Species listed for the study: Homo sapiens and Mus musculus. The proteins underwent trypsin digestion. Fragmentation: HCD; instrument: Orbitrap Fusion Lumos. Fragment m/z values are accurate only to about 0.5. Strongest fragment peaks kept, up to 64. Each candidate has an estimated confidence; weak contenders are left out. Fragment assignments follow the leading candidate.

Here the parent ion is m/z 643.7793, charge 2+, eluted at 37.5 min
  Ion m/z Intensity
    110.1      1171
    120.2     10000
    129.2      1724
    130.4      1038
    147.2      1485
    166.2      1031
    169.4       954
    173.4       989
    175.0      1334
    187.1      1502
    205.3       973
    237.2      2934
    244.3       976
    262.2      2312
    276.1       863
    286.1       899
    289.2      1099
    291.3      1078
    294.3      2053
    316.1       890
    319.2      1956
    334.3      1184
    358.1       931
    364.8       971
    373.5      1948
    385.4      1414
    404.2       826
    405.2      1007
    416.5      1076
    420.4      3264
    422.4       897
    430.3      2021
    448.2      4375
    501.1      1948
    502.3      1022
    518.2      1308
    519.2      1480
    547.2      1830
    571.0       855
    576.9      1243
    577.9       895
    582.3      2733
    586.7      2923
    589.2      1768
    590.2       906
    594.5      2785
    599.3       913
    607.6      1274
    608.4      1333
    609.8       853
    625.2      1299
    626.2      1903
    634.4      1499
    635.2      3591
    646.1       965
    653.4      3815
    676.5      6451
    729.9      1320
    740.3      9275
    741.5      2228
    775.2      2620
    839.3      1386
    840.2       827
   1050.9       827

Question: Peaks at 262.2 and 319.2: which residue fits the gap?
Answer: The gap is 57.0, which matches glycine (G), residue mass 57.0.

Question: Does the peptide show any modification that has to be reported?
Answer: Yes, record carbamidomethylation on C9 and oxidation on M11.

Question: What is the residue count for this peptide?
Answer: Number of residues: 12.

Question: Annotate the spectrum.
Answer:
147.2  y1 +K
294.3  y2 +M(ox)
422.4  y3 +Q
582.3  y4 +C(cam)
653.4  y5 +A
740.3  y6 +S
839.3  y7 +V
420.4  y7^2+
262.2  b3 +GGF
319.2  b4 +G
448.2  b5 +E
547.2  b6 +V
634.4  b7 +S
129.2  y1-H2O
404.2  y3-H2O
405.2  y3-NH3
430.3  b5-H2O
635.2  precursor-H2O^2+
120.2  F immonium
741.5  y6 M+1
840.2  y7 M+1

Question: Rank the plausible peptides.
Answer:
- GGFGEVSAC(cam)QM(ox)K 0.99